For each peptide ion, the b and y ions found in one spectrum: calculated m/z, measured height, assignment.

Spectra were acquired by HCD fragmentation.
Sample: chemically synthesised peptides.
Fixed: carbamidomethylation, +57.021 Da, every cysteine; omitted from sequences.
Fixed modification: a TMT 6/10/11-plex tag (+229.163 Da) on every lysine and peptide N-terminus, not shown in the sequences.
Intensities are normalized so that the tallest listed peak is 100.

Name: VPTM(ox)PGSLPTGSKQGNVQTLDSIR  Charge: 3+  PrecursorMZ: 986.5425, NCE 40
175.119 31 = y1; 288.203 4 = y2;
329.239 100 = b1; 375.235 68 = y3;
426.291 3 = b2; 490.262 7 = y4;
527.339 16 = b3; 603.346 7 = y5;
674.374 10 = b4; 704.394 9 = y6;
794.454 5 = y12++; 832.452 12 = y7;
837.970 3 = y13++; 866.481 12 = y14++;
915.481 3 = b7; 917.005 4 = y15++;
931.521 9 = y8; 957.032 7 = b15++;
965.531 71 = y16++; 1014.053 1 = b16++;
1022.073 10 = y17++; 1028.565 7 = b8;
1045.564 5 = y9; 1063.588 1 = b17++;
1065.589 5 = y18++; 1094.100 6 = y19++;
1102.585 19 = y10; 1142.627 28 = y20++;
1226.665 6 = b10; 1230.644 13 = y11;
1234.683 3 = b20++; 1283.687 15 = b11;
1335.712 1 = b22++; 1587.902 3 = y12;
1674.934 2 = y13; 1731.955 4 = y14;
1833.003 2 = y15; 1913.057 2 = b15;
1930.056 8 = y16

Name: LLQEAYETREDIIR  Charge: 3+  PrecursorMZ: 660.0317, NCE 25
175.119 34 = y1; 288.203 3 = y2;
343.254 6 = b1; 401.287 46 = y3;
451.756 70 = y7++; 456.338 6 = b2;
516.314 4 = y4; 584.397 3 = b3;
633.328 45 = y10++; 645.357 23 = y5;
667.369 4 = b9++; 713.440 28 = b4;
731.891 7 = b10++; 761.878 5 = y12++;
784.477 11 = b5; 789.404 100 = b11++;
818.420 11 = y13++; 845.946 26 = b12++;
902.505 62 = y7; 947.540 4 = b6;
1076.583 26 = b7

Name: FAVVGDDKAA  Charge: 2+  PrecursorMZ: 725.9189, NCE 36
377.239 71 = b1; 448.276 100 = b2;
518.350 92 = y3; 547.344 91 = b3;
633.377 49 = y4; 645.877 18 = b8++;
646.413 47 = b4; 681.395 7 = b9++;
703.434 10 = b5; 748.404 7 = y5;
805.425 54 = y6; 818.461 30 = b6;
904.494 34 = y7; 933.488 36 = b7;
1003.562 17 = y8; 1074.599 18 = y9

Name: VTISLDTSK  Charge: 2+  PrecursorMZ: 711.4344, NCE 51
329.239 100 = b1; 376.276 20 = y1;
430.286 72 = b2; 463.308 15 = y2;
543.370 16 = b3; 564.355 16 = y3;
630.402 12 = b4; 679.382 4 = y4;
743.486 1 = b5; 792.466 1 = y5;
858.513 4 = b6; 879.498 2 = y6

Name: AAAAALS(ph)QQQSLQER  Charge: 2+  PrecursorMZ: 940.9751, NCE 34
175.119 65 = y1; 301.207 85 = b1;
304.162 10 = y2; 372.244 83 = b2;
432.220 14 = y3; 443.282 85 = b3;
514.319 100 = b4; 545.304 12 = y4;
585.356 85 = b5; 632.336 15 = y5;
698.440 42 = b6; 760.395 11 = y6;
888.453 13 = y7; 1016.512 19 = y8;
1706.831 4 = b14

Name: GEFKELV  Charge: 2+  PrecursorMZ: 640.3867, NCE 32
231.170 3 = y2; 287.192 6 = b1;
416.234 16 = b2; 460.784 13 = b4++;
497.295 7 = y6++; 525.305 100 = b5++;
563.303 5 = b3; 581.847 79 = b6++;
717.471 6 = y4; 864.539 10 = y5;
993.582 4 = y6; 1049.603 2 = b5

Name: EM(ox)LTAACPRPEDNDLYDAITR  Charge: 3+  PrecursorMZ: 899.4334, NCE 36
175.119 33 = y1; 276.167 5 = y2;
359.213 19 = b1; 460.288 100 = y4;
575.315 5 = y5; 791.417 5 = b5;
808.884 14 = b12++; 837.908 14 = y14++;
851.462 43 = y7; 862.454 10 = b6;
923.419 24 = b14++; 966.489 5 = y8;
979.961 10 = b15++; 988.960 29 = y17++;
1022.485 10 = b7; 1039.484 14 = y18++;
1080.532 43 = y9; 1096.026 14 = y19++;
1119.006 24 = b17++; 1154.525 10 = b18++;
1195.559 14 = y10; 1421.654 33 = y12

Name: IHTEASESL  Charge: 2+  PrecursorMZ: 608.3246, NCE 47
110.071 34 = imm. H; 132.102 36 = y1;
219.134 28 = y2; 343.254 100 = b1;
355.705 46 = b4++; 391.224 17 = b5++;
434.740 3 = b6++; 480.313 97 = b2;
581.361 20 = b3; 710.403 27 = b4;
781.441 9 = b5; 868.473 3 = b6;
997.515 1 = b7

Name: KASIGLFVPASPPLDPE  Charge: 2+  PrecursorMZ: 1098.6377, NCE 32
245.113 29 = y2; 360.140 6 = y3;
570.277 8 = y5; 587.428 9 = b1;
637.915 74 = b8++; 658.465 5 = b2;
667.330 100 = y6; 686.442 2 = b9++;
721.960 10 = b10++; 745.497 5 = b3;
754.362 5 = y7; 765.476 10 = b11++;
858.581 11 = b4; 915.603 6 = b5;
922.452 6 = y9; 976.585 3 = b15++;
1028.687 13 = b6; 1175.755 34 = b7;
1274.824 55 = b8; 1442.914 9 = b10;
1529.946 16 = b11